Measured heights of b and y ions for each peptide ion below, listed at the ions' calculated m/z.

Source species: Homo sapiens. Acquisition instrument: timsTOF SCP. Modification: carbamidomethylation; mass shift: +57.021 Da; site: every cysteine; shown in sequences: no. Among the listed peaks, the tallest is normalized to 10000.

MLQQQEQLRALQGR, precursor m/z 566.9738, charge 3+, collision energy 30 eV
mz 232.140 intens 1459 (y2)
mz 245.132 intens 1763 (b2)
mz 350.714 intens 1732 (y6++)
mz 360.199 intens 1671 (y3)
mz 373.190 intens 1398 (b3)
mz 407.256 intens 2128 (y7++)
mz 471.286 intens 3223 (y8++)
mz 473.283 intens 2615 (y4)
mz 535.807 intens 5654 (y9++)
mz 544.320 intens 1946 (y5)
mz 599.836 intens 2888 (y10++)
mz 663.865 intens 10000 (y11++)
mz 700.421 intens 1459 (y6)
mz 727.895 intens 5806 (y12++)
mz 734.390 intens 274 (b12++)
mz 762.901 intens 1611 (b13++)
mz 784.437 intens 2676 (y13++)
mz 1070.607 intens 1611 (y9)

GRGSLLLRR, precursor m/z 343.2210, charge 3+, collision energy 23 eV
mz 271.151 intens 4954 (b3)
mz 331.220 intens 10000 (y2)
mz 358.183 intens 5605 (b4)
mz 379.256 intens 5513 (y6++)
mz 407.767 intens 9814 (y7++)
mz 427.272 intens 6357 (b8++)
mz 444.304 intens 4580 (y3)
mz 471.267 intens 8691 (b5)
mz 557.388 intens 5703 (y4)
mz 584.352 intens 6074 (b6)

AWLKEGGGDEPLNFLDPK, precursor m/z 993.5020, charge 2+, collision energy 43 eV
mz 244.166 intens 10000 (y2)
mz 258.124 intens 5801 (b2)
mz 371.208 intens 4814 (b3)
mz 472.277 intens 5308 (y4)
mz 628.345 intens 6792 (b5)
mz 733.388 intens 7778 (y6)
mz 742.388 intens 3210 (b7)
mz 943.525 intens 6294 (y8)

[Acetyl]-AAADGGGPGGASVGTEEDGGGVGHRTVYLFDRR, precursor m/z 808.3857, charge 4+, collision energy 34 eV
mz 256.129 intens 4470 (b3)
mz 331.220 intens 7061 (y2)
mz 371.156 intens 10000 (b4)
mz 428.178 intens 7295 (b5)
mz 485.199 intens 5884 (b6)
mz 535.293 intens 9175 (y8++)
mz 542.221 intens 7529 (b7)
mz 681.873 intens 6943 (y10++)
mz 696.295 intens 2825 (b9)
mz 753.316 intens 1059 (b10)
mz 1010.454 intens 1294 (b13)

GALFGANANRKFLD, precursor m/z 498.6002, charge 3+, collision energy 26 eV
mz 242.150 intens 9116 (b3)
mz 489.262 intens 10000 (y8++)
mz 524.780 intens 6860 (y9++)
mz 553.291 intens 9312 (y10++)
mz 626.825 intens 7744 (y11++)
mz 792.436 intens 8237 (y6)
mz 863.473 intens 2844 (y7)
mz 977.516 intens 6860 (y8)
mz 1048.553 intens 2451 (y9)

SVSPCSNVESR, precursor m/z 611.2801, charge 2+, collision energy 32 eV
mz 262.151 intens 5000 (y2)
mz 274.140 intens 2600 (b3)
mz 391.194 intens 4067 (y3)
mz 490.262 intens 3667 (y4)
mz 531.223 intens 5068 (b5)
mz 604.305 intens 8335 (y5)
mz 691.337 intens 10000 (y6)
mz 851.368 intens 8066 (y7)
mz 948.420 intens 1400 (y8)
mz 1035.452 intens 1733 (y9)

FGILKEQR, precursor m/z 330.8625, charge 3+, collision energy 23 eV
mz 280.661 intens 10000 (y4++)
mz 303.178 intens 5342 (y2)
mz 432.220 intens 5908 (y3)
mz 560.315 intens 7046 (y4)
mz 673.399 intens 3865 (y5)

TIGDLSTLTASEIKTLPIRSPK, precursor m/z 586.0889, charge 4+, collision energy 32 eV
mz 244.166 intens 4629 (y2)
mz 331.198 intens 6387 (y3)
mz 349.221 intens 8428 (y6++)
mz 387.187 intens 5371 (b4)
mz 456.287 intens 6113 (y8++)
mz 487.299 intens 2407 (y4)
mz 500.271 intens 6021 (b5)
mz 520.335 intens 4536 (y9++)
mz 587.304 intens 2964 (b6)
mz 600.383 intens 5093 (y5)
mz 684.914 intens 5000 (y12++)
mz 688.351 intens 3982 (b7)
mz 697.436 intens 9536 (y6)
mz 720.433 intens 6758 (y13++)
mz 770.956 intens 10000 (y14++)
mz 810.520 intens 5928 (y7)
mz 827.499 intens 3425 (y15++)
mz 878.022 intens 5278 (y16++)
mz 911.567 intens 4536 (y8)
mz 921.538 intens 3611 (y17++)
mz 1039.662 intens 6851 (y9)

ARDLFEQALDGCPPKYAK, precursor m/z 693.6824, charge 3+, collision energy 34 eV
mz 218.150 intens 3105 (y2)
mz 352.211 intens 6514 (y6++)
mz 366.687 intens 6211 (b6++)
mz 381.213 intens 3940 (y3)
mz 430.717 intens 4092 (b7++)
mz 432.226 intens 5229 (y7++)
mz 456.257 intens 6138 (b4)
mz 509.308 intens 3105 (y4)
mz 518.250 intens 4773 (y9++)
mz 603.325 intens 4243 (b5)
mz 606.361 intens 6968 (y5)
mz 608.801 intens 6895 (b11++)
mz 674.340 intens 6440 (y12++)
mz 703.414 intens 10000 (y6)
mz 732.367 intens 2651 (b6)
mz 737.343 intens 4016 (b13++)
mz 860.426 intens 4319 (b7)
mz 920.466 intens 1818 (y8)
mz 931.463 intens 3408 (b8)
mz 1035.493 intens 2349 (y9)
mz 1044.547 intens 909 (b9)
mz 1159.574 intens 1666 (b10)
mz 1216.596 intens 682 (b11)

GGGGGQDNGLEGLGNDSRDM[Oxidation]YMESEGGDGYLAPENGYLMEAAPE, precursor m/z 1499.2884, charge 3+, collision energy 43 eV
mz 245.113 intens 6431 (y2)
mz 286.115 intens 2754 (b5)
mz 316.150 intens 10000 (y3)
mz 643.243 intens 3979 (b8)
mz 647.271 intens 3264 (y6)
mz 760.355 intens 3062 (y7)
mz 821.364 intens 6123 (b18++)

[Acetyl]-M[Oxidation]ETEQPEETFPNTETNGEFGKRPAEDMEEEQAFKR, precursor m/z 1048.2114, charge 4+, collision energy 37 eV
mz 319.096 intens 3569 (b2)
mz 420.144 intens 2996 (b3)
mz 450.282 intens 3215 (y3)
mz 549.186 intens 10000 (b4)
mz 677.245 intens 3171 (b5)
mz 774.297 intens 925 (b6)
mz 903.340 intens 1982 (b7)

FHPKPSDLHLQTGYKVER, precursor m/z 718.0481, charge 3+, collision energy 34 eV
mz 285.135 intens 3230 (b2)
mz 304.171 intens 6230 (b5++)
mz 530.272 intens 846 (b9++)
mz 547.304 intens 4460 (y9++)
mz 615.833 intens 4768 (y10++)
mz 672.375 intens 9922 (y11++)
mz 729.889 intens 8306 (y12++)
mz 809.394 intens 6309 (b7)
mz 811.410 intens 10000 (b14++)